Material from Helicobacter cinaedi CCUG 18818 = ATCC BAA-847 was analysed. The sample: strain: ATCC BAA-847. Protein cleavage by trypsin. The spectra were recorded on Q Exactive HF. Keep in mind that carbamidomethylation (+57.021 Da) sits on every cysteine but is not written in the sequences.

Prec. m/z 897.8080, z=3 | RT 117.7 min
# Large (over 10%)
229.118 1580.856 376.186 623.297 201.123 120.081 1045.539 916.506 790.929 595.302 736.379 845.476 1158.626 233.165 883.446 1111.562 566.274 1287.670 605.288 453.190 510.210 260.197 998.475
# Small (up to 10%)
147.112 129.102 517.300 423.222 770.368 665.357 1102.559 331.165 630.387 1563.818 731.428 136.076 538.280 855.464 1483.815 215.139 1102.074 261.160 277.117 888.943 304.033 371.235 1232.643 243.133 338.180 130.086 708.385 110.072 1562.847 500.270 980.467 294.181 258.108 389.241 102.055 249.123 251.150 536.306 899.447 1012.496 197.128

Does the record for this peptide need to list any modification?
No, nothing to report.

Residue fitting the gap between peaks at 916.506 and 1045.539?
Taking the difference yields 129.033, in agreement with glutamate (E), residue mass 129.043.

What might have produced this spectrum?
VEFLGPMSHIPPVELEANTLQELK (prob. 0.99)

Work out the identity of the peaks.
147.112 = y_1 +K, 260.197 = y_2 +L, 389.241 = y_3 +E, 517.300 = y_4 +Q, 630.387 = y_5 +L, 731.428 = y_6 +T, 845.476 = y_7 +N, 916.506 = y_8 +A, 1045.539 = y_9 +E, 1158.626 = y_10 +L, 1287.670 = y_11 +E, 1483.815 = y_13 +PV, 1580.856 = y_14 +P, 790.929 = y_14^2, 1102.074 = y_20^2, 229.118 = b_2 +VE, 376.186 = b_3 +F, 998.475 = b_9, 1111.562 = b_10 +I, 129.102 = y_1-H2O, 130.086 = y_1-NH3, 371.235 = y_3-H2O, 500.270 = y_4-NH3, 1562.847 = y_14-H2O, 1563.818 = y_14-NH3, 980.467 = b_9-H2O, 201.123 = a_2, 197.128 = int(PV), 215.139 = int(TL), 233.165 = int(FL-CO), 243.133 = int(EL), 249.123 = int(EF-CO), 251.150 = int(HI), 258.108 = int(QE), 261.160 = int(FL), 277.117 = int(EF), 294.181 = int(PPV), 338.180 = int(SHI), 423.222 = int(PPVE), 453.190 = int(PMSH), 536.306 = int(PPVEL), 566.274 = int(PMSHI), 102.055 = imm E, 110.072 = imm H, 120.081 = imm F

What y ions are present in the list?
y1, y2, y3, y4, y5, y6, y7, y8, y9, y10, y11, y13, y14 and y20.

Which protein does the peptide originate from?
Molybdopterin converting factor subunit 1 (moaD, A0AAI8MNB3), residues 4 to 27.

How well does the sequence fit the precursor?
Theoretical m/z 897.8069; mass error +1.2 ppm.